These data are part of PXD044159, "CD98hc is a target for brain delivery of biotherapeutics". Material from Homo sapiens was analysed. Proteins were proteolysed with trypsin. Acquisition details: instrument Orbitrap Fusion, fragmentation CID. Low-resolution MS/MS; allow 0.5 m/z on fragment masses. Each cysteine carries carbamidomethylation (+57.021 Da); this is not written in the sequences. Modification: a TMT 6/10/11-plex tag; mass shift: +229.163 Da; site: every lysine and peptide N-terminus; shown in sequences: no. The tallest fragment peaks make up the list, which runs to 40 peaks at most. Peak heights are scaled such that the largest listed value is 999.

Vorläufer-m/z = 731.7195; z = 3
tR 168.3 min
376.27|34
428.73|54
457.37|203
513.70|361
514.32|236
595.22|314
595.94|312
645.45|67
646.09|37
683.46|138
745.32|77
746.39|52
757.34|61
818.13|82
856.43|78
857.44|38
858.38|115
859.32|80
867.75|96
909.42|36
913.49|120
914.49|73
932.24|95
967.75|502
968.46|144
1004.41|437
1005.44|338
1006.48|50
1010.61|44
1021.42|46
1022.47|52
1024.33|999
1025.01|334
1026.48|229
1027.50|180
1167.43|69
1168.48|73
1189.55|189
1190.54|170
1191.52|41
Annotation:
m/z 1024.33: b17^2
m/z 967.75: b16^2
m/z 1004.41: y9
m/z 513.70: b8^2
m/z 1005.44: y9 isotope
m/z 595.22: b9^2
m/z 1026.48: b8
m/z 457.37: b7^2
m/z 1189.55: b9
m/z 1027.50: b8 isotope
m/z 1190.54: b9 isotope
m/z 913.49: b7
m/z 858.38: b14-H2O^2
m/z 867.75: b14^2
m/z 932.24: b15^2
m/z 818.13: b13^2
m/z 856.43: b6
m/z 914.49: b7 isotope
m/z 1167.43: y10
m/z 757.34: b5
m/z 857.44: b6 isotope
Leading candidate: LDNGQVGLYPANYVEAIQ
P(correct): 90%
Modified residues: only the fixed ones
Elemental formula: C96[13C]4H154N23[15N]O31
Calculated mass: 2192.1316 Da
Error: +2.3 ppm
Matched intensity: 71%
Cleavages seen: 10 of 17
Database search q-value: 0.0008
Residues the ladder does not order: L1-Q5, P10-Y13